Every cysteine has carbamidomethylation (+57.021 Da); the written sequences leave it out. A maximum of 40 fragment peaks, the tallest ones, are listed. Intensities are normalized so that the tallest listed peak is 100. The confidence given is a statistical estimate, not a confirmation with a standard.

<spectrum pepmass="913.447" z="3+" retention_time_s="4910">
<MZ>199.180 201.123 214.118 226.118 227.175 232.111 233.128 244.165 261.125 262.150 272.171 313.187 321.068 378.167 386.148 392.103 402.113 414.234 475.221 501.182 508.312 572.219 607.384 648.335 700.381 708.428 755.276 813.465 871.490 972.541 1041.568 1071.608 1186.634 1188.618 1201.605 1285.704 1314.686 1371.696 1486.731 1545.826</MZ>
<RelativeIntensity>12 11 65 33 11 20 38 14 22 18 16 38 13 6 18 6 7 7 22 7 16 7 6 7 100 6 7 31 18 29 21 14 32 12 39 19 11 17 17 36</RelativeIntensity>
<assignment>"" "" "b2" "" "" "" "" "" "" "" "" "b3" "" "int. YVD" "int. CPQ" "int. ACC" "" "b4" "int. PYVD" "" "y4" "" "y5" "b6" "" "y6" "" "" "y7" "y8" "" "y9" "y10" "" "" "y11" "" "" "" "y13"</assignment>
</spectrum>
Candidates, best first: {"NVVTYACCPQPYVDVTYTVTFIK": "confident, 99%"}
Mods: only the fixed ones
Theoretical neutral mass: 2737.3132 Da
Bond coverage: 13 of 22
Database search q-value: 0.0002
Organism: Dreissena polymorpha
Neutral mass: 2737.319 Da
Order not shown by the fragments: N1-V2, Y5-A6, C7-Q10, P11-Y12, T20-K23

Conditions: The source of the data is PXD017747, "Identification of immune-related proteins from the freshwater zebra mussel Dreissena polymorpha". The sample material stems from Dreissena polymorpha. The peptides result from digestion with trypsin. Tandem mass spectra were obtained on Q Exactive HF.